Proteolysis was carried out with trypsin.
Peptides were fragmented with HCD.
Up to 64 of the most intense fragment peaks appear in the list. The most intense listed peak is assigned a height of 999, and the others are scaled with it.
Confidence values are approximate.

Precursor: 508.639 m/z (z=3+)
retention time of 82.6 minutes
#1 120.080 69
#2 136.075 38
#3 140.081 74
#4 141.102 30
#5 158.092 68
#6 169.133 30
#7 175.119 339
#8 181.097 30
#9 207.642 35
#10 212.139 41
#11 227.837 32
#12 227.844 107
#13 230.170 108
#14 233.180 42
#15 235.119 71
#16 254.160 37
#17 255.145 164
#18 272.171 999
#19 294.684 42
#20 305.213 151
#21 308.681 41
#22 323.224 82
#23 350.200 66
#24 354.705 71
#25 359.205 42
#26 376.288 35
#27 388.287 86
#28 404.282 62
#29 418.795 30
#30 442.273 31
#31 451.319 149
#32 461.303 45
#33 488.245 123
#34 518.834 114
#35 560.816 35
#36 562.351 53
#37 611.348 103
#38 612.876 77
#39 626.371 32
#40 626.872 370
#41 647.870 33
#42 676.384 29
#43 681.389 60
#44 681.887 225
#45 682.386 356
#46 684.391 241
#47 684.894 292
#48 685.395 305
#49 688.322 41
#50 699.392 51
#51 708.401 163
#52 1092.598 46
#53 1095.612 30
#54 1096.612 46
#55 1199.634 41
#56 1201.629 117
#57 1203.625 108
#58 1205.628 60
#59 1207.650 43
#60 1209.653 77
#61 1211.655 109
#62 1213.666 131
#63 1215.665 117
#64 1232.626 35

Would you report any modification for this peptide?
Yes, list a TMTpro tag on the N-terminus and a TMTpro tag on K2.

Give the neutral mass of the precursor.
The neutral mass is 1522.895 Da, from (m/z − 1.00728) × 3.

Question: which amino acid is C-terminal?
Residue: arginine (R).

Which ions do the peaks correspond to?
175.119 is y_1; 272.171 is y_2; 488.245 is y_4; 688.322 is y_6; 560.816 is y_7^2+; 404.282 is b_1; 418.795 is b_2^2+; 518.834 is b_4^2+; 562.351 is b_5^2+; 626.872 is b_6^2+; 158.092 is y_1-17; 254.160 is y_2-18; 255.145 is y_2-17; 376.288 is a_1; 305.213 is intact tag

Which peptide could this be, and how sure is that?
#1 [+304.2071]-VK[+304.2071]AESEPR	99%